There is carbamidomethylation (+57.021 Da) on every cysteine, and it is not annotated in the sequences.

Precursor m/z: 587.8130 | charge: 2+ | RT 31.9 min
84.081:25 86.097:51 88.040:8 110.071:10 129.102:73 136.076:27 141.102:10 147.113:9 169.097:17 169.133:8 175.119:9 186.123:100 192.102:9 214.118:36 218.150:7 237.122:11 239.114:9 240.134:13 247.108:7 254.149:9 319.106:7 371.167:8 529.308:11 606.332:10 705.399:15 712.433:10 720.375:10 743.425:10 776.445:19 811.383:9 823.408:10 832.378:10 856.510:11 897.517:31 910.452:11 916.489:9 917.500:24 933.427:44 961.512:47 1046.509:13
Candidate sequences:
#1 NVGQAVM[Oxidation]QLAK (prob. 0.90)
Mods: oxidation on M7 | Molecular formula: C49H87N15O16S | Calculated monoisotopic mass: 1173.6176 Da | Bond coverage: 6 of 10 | Source protein: Histidine biosynthesis trifunctional protein (SMACR_02870, A0A8S8ZWA6) | Position in protein: 838-848 | Organism: Sordaria macrospora | Order not shown by the fragments: N1-V2, G3-Q4, M7-L9
Fragment assignments:
m/z 84.081: immonium K-17
m/z 86.097: immonium L/I
m/z 129.102: y1-18
m/z 147.113: y1
m/z 186.123: a2
m/z 214.118: b2
m/z 218.150: y2
m/z 606.332: y5
m/z 705.399: y6
m/z 712.433: y7-64
m/z 776.445: y7
m/z 897.517: y9-64
m/z 961.512: y9

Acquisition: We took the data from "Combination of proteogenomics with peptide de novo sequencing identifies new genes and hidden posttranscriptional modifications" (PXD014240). Species sampled: Sordaria macrospora. Conditions of this sample: strain: R19027 (wild type); genotype: wild type; genome: PRJNA391581; material: mycelium; time: 7 days; medium: BMM liquid medium; method: trypsin digestion, pH 8. Digestion: trypsin.